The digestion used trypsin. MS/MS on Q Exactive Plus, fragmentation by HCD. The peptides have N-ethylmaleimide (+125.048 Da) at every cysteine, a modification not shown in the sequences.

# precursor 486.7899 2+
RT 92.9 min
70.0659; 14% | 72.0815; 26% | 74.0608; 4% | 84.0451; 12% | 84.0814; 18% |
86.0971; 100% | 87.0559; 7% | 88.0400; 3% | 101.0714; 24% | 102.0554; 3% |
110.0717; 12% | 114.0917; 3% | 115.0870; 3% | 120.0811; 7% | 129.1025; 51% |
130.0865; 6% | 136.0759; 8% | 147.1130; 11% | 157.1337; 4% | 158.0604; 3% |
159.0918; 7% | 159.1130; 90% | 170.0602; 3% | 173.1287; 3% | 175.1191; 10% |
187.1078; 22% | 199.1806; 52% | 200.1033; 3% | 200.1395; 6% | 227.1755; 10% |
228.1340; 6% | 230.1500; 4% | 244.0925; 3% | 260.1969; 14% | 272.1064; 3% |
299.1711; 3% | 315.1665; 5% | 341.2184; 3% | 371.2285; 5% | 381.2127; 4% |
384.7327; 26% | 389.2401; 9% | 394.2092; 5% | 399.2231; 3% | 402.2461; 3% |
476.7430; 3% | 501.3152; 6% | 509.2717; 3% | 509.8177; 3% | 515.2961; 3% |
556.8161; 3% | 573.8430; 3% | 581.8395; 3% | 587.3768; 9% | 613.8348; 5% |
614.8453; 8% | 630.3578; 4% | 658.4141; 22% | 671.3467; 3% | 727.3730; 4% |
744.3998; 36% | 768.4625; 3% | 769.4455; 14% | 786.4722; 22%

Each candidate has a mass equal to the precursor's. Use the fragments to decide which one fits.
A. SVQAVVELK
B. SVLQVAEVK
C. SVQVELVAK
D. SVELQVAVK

A, SVQAVVELK. The b and y ion matches total 8 for A, 3 for B, 5 for C and 3 for D.

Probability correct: 0.99
Ions assigned: 147.1130: y1; 260.1969: y2; 389.2401: y3; 587.3768: y5; 658.4141: y6; 786.4722: y7; 187.1078: b2; 315.1665: b3; 129.1025: y1-18; 130.0865: y1-17; 371.2285: y3-18; 768.4625: y7-18; 769.4455: y7-17; 384.7327: y7-18^2+; 159.1130: a2; 200.1033: int QA; 200.1395: int VQ-28; 228.1340: int VQ; 299.1711: int VQA; 399.2231: int AVVE; 72.0815: immonium V; 84.0451: immonium E-18; 84.0814: immonium K-17; 86.0971: immonium L/I; 101.0714: immonium Q; 102.0554: immonium E